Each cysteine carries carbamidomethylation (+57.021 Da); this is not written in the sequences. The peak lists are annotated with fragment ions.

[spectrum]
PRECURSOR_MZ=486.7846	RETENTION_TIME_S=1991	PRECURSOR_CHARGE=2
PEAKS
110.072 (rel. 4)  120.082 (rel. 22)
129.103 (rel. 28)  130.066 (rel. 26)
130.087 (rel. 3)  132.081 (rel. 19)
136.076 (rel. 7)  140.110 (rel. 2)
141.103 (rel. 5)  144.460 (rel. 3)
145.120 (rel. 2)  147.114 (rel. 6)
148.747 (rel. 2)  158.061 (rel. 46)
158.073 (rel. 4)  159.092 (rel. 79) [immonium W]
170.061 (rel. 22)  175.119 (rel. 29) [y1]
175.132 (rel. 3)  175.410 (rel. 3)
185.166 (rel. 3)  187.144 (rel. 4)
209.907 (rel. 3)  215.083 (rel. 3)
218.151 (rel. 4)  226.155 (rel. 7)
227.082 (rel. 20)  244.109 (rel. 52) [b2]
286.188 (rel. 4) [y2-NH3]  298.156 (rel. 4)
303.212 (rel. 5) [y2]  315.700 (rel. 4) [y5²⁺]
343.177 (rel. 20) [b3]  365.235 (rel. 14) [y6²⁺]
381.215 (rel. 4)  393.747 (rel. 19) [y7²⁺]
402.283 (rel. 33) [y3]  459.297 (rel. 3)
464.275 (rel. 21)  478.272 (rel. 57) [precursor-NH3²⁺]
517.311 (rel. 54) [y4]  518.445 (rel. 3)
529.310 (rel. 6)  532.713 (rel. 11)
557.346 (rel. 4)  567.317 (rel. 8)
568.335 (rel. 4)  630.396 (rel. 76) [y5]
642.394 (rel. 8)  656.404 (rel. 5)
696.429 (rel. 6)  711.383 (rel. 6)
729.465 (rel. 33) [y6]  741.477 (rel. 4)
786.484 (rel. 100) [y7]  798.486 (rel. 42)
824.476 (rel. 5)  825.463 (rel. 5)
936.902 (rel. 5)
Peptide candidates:
1. WGVIDVKR (prob. 99%)
Modifications: none
Formula: C45H73N13O11
Mass error: -0.6 ppm
Taxon: Homo sapiens
Residues the ladder does not order: none

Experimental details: The biological material was derived from Homo sapiens. The method of fragmentation was HCD.